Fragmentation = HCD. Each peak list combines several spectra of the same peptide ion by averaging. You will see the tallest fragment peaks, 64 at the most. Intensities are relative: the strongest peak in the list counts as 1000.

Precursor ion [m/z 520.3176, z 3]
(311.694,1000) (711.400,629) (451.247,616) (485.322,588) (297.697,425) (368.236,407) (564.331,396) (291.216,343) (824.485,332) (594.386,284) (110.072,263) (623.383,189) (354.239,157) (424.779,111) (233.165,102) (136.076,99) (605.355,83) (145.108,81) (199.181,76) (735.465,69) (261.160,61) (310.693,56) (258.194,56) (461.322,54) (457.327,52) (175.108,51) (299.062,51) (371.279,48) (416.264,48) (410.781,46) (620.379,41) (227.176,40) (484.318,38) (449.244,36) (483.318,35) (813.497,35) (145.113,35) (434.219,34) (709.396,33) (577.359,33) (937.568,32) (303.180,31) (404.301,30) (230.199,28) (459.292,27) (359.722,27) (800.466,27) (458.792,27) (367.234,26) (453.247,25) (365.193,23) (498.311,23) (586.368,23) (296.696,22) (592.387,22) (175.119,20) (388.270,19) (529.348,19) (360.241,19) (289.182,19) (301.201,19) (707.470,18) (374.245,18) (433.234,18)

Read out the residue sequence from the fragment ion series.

The precursor has m/z 520.3176 and charge 3+, which gives a neutral mass of 1557.931 Da.

y ions read from the C-terminal end; the starting point is water plus a proton (19.018):
y1 291.216: +272.198 = K(+144.10)
y ion 451.247: +160.031 = a mass that would fit C + G
y ion 564.331: +113.084 = L/I
y ion 711.400: +147.069 = F
y ion 824.485: +113.085 = L/I
y ion 937.568: +113.083 = L/I
MH+ minus the last y ion: 621.37 = a gap of unknown composition

Here is the b series, read from the N-terminus and starting from a proton (1.007):
b1 258.194: +257.187 = L/I with the terminal +144.10
b2 371.279: +113.085 = L/I
b3 485.322: +114.043 = N
b5 735.465: +250.143 = a mass that would fit H + L/I

Given the precursor mass, the b ion at 485.322 and the y ion at 937.568 break bonds that are 137.06 apart: H

Sequence with mass gaps: [iTRAQ4plex]-LLNHLLFL{160.031}K[iTRAQ4plex]. Any L could be I.

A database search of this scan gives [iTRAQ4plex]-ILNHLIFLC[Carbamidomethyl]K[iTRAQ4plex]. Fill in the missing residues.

- C[Carbamidomethyl]: calculated 160.031, observed 160.031
Its calculated mass is 1557.931 Da, and the precursor gives 1557.931.

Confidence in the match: 99%
Peak annotations: 311.694 = b4^2 | 711.400 = y4 | 451.247 = y2 | 485.322 = b3 | 368.236 = b5^2 | 564.331 = y3 | 291.216 = y1 | 824.485 = y5 | 110.072 = immonium H | 424.779 = b6^2 | 233.165 = internal IF-CO | 605.355 = b4-NH3 | 145.108 = intact tag | 199.181 = internal LI-CO | 735.465 = b5 | 261.160 = internal IF | 258.194 = b1 | 457.327 = a3 | 371.279 = b2 | 416.264 = b6-NH3^2 | 227.176 = internal LI | 434.219 = y2-NH3 | 937.568 = y6 | 303.180 = b4-NH3^2 | 230.199 = a1 | 359.722 = b5-NH3^2 | 365.193 = internal LNH | 498.311 = b7^2 | 707.470 = a5 | 374.245 = internal LIF | 433.234 = y2-H2O